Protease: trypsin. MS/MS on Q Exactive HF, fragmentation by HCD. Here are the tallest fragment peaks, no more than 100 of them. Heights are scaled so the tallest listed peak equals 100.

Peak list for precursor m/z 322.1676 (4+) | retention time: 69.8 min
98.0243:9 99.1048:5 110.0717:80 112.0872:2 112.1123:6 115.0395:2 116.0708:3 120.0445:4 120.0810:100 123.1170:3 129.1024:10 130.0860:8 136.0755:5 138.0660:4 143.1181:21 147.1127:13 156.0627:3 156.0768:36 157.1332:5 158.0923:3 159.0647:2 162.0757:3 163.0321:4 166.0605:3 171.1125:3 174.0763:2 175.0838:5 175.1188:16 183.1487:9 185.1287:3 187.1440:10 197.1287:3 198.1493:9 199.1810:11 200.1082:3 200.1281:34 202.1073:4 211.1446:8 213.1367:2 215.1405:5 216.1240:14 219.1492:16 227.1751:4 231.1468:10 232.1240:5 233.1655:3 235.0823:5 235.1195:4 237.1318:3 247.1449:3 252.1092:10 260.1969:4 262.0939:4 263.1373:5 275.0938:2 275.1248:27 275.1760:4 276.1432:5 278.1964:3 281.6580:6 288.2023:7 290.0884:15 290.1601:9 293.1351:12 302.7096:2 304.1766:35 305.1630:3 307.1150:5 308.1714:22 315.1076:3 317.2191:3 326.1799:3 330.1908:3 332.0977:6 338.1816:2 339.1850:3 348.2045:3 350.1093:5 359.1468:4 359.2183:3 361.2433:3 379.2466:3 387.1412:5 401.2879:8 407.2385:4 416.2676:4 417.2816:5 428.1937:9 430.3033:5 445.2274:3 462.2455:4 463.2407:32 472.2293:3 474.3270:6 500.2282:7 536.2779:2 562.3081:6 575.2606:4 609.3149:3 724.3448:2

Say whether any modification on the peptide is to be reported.
No reportable modification.

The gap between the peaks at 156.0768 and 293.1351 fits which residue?
Observed difference: 137.0583. Matching residue: histidine (H). Residue mass: 137.0589.

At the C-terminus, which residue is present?
H (histidine).

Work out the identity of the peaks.
- 156.0768: y1
- 293.1351: y2
- 136.0755: y3 3+
- 463.2407: y4
- 232.1240: y4 2+
- 562.3081: y5
- 281.6580: y5 2+
- 237.1318: y6 3+
- 724.3448: b6
- 138.0660: y1-H2O
- 275.1248: y2-H2O
- 445.2274: y4-H2O
- 350.1093: b3-NH3
- 308.1714: internal GLH
- 348.2045: internal HPL
- 407.2385: internal VGLH
- 462.2455: internal NHPL
- 110.0717: imm H
- 120.0810: imm F

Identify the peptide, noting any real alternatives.
DNHPLFVGLHH
Certainty: 99%